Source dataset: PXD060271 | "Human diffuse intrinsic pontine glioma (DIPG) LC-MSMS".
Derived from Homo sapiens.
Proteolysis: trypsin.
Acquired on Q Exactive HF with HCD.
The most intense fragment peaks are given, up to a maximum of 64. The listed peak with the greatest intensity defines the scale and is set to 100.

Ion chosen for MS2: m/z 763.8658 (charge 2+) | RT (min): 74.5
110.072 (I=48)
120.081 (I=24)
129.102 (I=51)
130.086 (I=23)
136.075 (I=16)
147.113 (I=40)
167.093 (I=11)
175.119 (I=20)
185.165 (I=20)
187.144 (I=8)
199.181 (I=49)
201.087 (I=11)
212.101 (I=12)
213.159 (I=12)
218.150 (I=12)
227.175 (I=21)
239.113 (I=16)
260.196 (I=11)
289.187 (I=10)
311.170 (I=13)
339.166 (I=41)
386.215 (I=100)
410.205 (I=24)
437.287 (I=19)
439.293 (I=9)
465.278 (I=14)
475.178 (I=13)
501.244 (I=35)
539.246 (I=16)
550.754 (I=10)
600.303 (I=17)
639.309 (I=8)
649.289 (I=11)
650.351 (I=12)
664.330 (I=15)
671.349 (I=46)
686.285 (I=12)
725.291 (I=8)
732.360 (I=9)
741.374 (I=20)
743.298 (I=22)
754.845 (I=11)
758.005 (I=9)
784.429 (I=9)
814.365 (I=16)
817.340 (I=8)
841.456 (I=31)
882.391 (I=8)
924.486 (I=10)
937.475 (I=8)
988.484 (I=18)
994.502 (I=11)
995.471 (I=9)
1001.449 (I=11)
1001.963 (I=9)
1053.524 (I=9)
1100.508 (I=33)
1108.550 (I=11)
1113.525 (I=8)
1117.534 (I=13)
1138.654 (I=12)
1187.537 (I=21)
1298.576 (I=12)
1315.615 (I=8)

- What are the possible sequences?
  [-17.0265]-QNLAEM[+15.9949]GLAVDPNR
ID confidence: very strong, 99%

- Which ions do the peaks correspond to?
  175.119 y1; 311.170 a3; 339.166 b3; 386.215 y3; 410.205 b4; 501.244 y4; 539.246 b5; 550.754 y10-NH3^2; 600.303 y5; 671.349 y6; 686.285 b6; 725.291 b7-H2O; 743.298 b7; 784.429 y7; 841.456 y8; 924.486 y9-CH4SO; 988.484 y9; 1100.508 y10-NH3; 1117.534 y10

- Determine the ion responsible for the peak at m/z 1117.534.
  The peak at m/z 1117.534 is y10: the last 10 residues (EMGLAVDPNR), charge 1+.

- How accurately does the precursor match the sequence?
  m/z calculated: 763.8670. Resulting error: -1.6 ppm.

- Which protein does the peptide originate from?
  Nucleolar protein 16 (NOP16, Q9Y3C1), residues 51 to 64.